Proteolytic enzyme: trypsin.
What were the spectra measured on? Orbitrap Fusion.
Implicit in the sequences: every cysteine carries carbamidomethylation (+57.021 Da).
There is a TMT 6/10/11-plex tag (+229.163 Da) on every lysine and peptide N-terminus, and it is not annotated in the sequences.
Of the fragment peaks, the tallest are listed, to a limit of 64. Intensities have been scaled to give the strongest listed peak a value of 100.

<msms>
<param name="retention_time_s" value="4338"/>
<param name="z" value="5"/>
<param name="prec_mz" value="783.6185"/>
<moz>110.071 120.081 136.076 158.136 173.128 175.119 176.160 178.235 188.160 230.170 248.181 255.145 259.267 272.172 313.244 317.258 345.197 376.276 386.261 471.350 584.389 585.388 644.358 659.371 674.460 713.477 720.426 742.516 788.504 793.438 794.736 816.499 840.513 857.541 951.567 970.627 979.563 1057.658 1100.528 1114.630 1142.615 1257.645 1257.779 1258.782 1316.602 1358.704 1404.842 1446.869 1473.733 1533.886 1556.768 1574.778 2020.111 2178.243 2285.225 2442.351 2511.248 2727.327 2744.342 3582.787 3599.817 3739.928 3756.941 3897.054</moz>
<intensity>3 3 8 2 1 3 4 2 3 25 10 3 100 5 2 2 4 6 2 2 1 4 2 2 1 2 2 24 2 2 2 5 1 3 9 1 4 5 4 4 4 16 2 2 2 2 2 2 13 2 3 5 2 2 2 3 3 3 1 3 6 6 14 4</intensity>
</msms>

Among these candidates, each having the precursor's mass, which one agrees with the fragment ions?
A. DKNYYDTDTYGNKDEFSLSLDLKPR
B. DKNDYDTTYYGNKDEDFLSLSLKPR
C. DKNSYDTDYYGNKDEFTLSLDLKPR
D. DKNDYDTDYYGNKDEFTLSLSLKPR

DKNYYDTDTYGNKDEFSLSLDLKPR, choice A.

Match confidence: confident
Assigned peaks: [(175.119, "y1+"), (272.172, "y2+"), (742.516, "y4+"), (857.541, "y5+"), (970.627, "y6+"), (1057.658, "y7+"), (1257.779, "y9+"), (1404.842, "y10+"), (1533.886, "y11+"), (345.197, "b1+"), (816.499, "b3+"), (979.563, "b4+"), (1257.645, "b6+"), (1358.704, "b7+"), (1473.733, "b8+"), (1574.778, "b9+"), (2744.342, "b17+"), (3739.928, "b24+"), (255.145, "y2-NH3+"), (840.513, "y5-NH3+"), (1556.768, "b9-H2O+"), (2727.327, "b17-NH3+"), (674.460, "a2+"), (788.504, "a3+"), (951.567, "a4+"), (644.358, "int. GNKD"), (120.081, "imm(F)"), (136.076, "imm(Y)"), (230.170, "intact tag"), (1258.782, "y9+ iso1")]